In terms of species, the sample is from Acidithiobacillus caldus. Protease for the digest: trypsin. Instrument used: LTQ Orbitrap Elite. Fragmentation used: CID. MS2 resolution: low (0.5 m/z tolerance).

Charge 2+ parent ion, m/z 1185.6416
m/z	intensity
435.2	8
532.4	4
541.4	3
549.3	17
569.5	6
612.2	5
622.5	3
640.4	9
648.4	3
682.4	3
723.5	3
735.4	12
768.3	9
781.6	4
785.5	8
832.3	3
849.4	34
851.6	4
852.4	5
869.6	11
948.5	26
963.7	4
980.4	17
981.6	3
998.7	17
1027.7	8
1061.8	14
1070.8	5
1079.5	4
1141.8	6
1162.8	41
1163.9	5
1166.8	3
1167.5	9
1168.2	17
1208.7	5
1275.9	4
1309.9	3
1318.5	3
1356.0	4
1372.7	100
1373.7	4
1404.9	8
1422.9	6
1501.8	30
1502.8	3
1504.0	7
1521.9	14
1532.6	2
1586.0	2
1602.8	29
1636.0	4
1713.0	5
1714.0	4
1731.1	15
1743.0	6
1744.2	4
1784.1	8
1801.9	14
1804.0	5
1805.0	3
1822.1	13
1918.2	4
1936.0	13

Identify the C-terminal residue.
Arginine, R.

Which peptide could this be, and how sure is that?
IVQEVAQTEPITLVNSVNPYR [very strong, 99%]

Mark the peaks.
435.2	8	y(3)
532.4	4	y(4)-NH3
541.4	3	a(5)
549.3	17	y(4)
569.5	6	b(5)
612.2	5	?
622.5	3	b(6)-H2O
640.4	9	b(6)
648.4	3	y(5)
682.4	3	?
723.5	3	?
735.4	12	y(6)
768.3	9	b(7)
781.6	4	?
785.5	8	?
832.3	3	y(7)-NH3
849.4	34	y(7)
851.6	4	?
852.4	5	b(8)-NH3
869.6	11	b(8)
948.5	26	y(8)
963.7	4	?
980.4	17	b(9)-H2O
981.6	3	?
998.7	17	b(9)
1027.7	8	?
1061.8	14	?
1070.8	5	?
1079.5	4	y(19)++
1141.8	6	?
1162.8	41	y(10)
1163.9	5	y(10) isotope
1166.8	3	?
1167.5	9	?
1168.2	17	?
1208.7	5	b(11)
1275.9	4	?
1309.9	3	?
1318.5	3	?
1356.0	4	?
1372.7	100	y(12)
1373.7	4	y(12) isotope
1404.9	8	b(13)-H2O
1422.9	6	?
1501.8	30	y(13)
1502.8	3	y(13) isotope
1504.0	7	b(14)-H2O
1521.9	14	b(14)
1532.6	2	?
1586.0	2	?
1602.8	29	y(14)
1636.0	4	b(15)
1713.0	5	y(15)-H2O
1714.0	4	y(15)-H2O isotope
1731.1	15	y(15)
1743.0	6	?
1744.2	4	?
1784.1	8	?
1801.9	14	y(16)
1804.0	5	b(17)-H2O
1805.0	3	?
1822.1	13	b(17)
1918.2	4	?
1936.0	13	b(18)

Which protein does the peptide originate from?
Threonine synthase (BAE30_11230, A0A1E7YTQ0), residues 142 to 162; the same sequence is also encoded elsewhere (other genes: 1).

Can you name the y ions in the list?
y3, y4, y5, y6, y7, y8, y10, y12, y13, y14, y15, y16 and y19.